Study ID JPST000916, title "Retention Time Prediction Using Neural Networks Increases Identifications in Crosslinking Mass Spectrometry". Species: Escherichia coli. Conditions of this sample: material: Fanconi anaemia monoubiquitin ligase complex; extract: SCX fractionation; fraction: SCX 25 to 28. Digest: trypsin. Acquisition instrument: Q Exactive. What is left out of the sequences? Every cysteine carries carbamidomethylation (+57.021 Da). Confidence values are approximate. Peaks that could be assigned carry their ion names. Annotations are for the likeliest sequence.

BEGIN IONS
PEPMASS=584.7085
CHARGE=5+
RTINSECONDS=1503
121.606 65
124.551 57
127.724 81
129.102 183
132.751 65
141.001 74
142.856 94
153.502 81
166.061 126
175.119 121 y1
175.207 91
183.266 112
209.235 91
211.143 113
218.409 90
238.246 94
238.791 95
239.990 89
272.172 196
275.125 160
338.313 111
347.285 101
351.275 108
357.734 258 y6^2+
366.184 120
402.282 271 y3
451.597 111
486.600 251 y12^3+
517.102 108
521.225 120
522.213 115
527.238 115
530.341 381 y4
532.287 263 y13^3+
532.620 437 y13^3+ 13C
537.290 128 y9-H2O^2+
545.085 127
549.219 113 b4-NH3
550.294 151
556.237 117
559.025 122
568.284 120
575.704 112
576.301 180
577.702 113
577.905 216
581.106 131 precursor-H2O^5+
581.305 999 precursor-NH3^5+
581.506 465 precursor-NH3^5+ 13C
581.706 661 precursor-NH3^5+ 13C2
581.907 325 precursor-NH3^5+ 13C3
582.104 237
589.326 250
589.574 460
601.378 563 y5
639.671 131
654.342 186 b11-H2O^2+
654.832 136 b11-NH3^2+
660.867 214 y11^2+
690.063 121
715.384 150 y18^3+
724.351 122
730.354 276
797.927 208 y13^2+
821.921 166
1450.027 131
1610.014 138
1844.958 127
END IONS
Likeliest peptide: QYHHPLAIHLDHHTKFDDIAQKVR (90%)
Modified residues: none | Calculated monoisotopic mass: 2918.5052 Da | Precursor error: +0.3 ppm | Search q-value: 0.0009 | Taxon: Escherichia coli | Precursor neutral mass: 2918.506 Da | Order not fixed by the main ion series: Q1-L6, A7-D11, T14-D18, K22-V23